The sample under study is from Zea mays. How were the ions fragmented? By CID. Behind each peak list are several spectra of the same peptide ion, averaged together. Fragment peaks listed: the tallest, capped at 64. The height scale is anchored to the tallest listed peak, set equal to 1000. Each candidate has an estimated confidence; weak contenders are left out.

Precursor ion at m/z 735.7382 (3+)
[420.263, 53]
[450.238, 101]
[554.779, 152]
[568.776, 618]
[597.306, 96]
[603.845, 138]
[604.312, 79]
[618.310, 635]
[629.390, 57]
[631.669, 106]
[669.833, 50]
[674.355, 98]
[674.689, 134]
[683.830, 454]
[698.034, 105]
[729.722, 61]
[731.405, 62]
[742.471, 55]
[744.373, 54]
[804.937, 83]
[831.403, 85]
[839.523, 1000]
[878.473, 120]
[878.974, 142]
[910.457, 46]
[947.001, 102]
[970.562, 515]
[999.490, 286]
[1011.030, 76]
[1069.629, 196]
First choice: IAGAHFFSPAHVMPLLEIVR, near certain
Mods: none
Molecular formula: C104H161N27O24S
Monoisotopic mass: 2204.1929 Da
Explained intensity: 92%
Order not shown by the fragments: G3-A4, P9-A10, L16-R20
Fragment matches: 629.390 (y5) | 742.471 (y6) | 839.523 (y7) | 420.263 (y7(2+)) | 970.562 (y8) | 1069.629 (y9) | 603.845 (y10(2+)) | 731.405 (y13(2+)) | 804.937 (y14(2+)) | 878.473 (y15(2+)) | 947.001 (y16(2+)) | 1011.030 (y18(2+)) | 674.355 (y18(3+)) | 698.034 (y19(3+)) | 450.238 (b5) | 597.306 (b6) | 744.373 (b7) | 831.403 (b8) | 999.490 (b10) | 568.776 (b11(2+)) | 618.310 (b12(2+)) | 683.830 (b13(2+)) | 729.722 (prec-18(3+)) | 674.689 (y18(3+) iso1) | 878.974 (y15(2+) iso1)